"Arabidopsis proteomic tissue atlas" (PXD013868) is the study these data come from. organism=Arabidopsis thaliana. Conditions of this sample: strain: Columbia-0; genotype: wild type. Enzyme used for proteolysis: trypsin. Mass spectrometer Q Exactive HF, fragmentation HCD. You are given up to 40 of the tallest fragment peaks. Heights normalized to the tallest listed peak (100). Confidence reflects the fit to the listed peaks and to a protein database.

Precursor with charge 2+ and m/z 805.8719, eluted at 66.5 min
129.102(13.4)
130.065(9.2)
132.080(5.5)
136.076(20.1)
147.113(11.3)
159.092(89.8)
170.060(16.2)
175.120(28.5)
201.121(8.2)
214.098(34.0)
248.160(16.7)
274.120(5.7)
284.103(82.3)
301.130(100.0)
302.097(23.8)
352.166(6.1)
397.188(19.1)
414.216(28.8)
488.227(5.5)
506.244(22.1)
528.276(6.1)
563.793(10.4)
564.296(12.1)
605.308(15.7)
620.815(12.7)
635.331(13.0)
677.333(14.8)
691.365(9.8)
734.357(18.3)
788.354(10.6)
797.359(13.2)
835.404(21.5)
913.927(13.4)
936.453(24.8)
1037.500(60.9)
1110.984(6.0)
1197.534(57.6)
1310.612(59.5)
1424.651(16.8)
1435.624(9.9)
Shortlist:
  WNLC[+57.0215]TTTEVEETK: 99%
PTMs: carbamidomethylation on C4
Elemental formula: C68H107N17O26S
Mass error: -0.1 ppm
Explained intensity: 71%
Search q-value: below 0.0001
Residues whose order the peaks leave open: none
Fragment assignments: 147.113 = y1 | 248.160 = y2 | 506.244 = y4 | 605.308 = y5 | 734.357 = y6 | 835.404 = y7 | 936.453 = y8 | 1037.500 = y9 | 1197.534 = y10 | 1310.612 = y11 | 1424.651 = y12 | 301.130 = b2 | 414.216 = b3 | 129.102 = y1-H2O | 284.103 = b2-NH3 | 397.188 = b3-NH3 | 797.359 = precursor-NH3(2+) | 274.120 = int(LC[+57.0215]) | 159.092 = immonium W